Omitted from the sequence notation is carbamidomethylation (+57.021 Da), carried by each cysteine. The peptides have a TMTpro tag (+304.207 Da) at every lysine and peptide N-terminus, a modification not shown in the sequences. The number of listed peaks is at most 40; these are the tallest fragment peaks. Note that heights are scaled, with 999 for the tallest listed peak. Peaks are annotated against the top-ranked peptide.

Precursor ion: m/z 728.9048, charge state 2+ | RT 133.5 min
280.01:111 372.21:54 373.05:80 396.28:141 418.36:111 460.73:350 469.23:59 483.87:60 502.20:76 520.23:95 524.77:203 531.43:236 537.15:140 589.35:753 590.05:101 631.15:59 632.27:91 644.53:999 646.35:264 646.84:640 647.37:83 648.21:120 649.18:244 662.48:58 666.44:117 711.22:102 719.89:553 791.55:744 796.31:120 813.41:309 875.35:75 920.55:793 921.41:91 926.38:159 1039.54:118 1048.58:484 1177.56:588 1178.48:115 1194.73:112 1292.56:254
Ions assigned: 644.53 is b3 | 920.55 is b5 | 791.55 is b4 | 1177.56 is b7 | 719.89 is p-H2O 2+ | 1048.58 is b6 | 813.41 is y6 | 649.18 is y5-NH3 | 531.43 is b2 | 926.38 is y7 | 537.15 is y4 | 648.21 is y5-H2O | 796.31 is y6-NH3 | 1039.54 is y8 | 666.44 is y5 | 1178.48 is b7 13C | 280.01 is y2 | 418.36 is b1 | 520.23 is y4-NH3 | 921.41 is b5 13C
Possible peptides:
1) IIIFEQENF - 99%
Mods: only the fixed ones
Error: +1.1 ppm
Backbone bonds with an ion: 7 of 8
Source protein: Beta-crystallin B2 (Crybb2, P62696)
Protein positions: 19-27
Neutral mass: 1455.795 Da
Specificity: one end was not made by the enzyme

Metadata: Sample: Mus musculus. Protease: trypsin. Recorded with CID fragmentation (instrument: Orbitrap Eclipse). Fragments were measured at unit resolution, so match them within 0.5 m/z.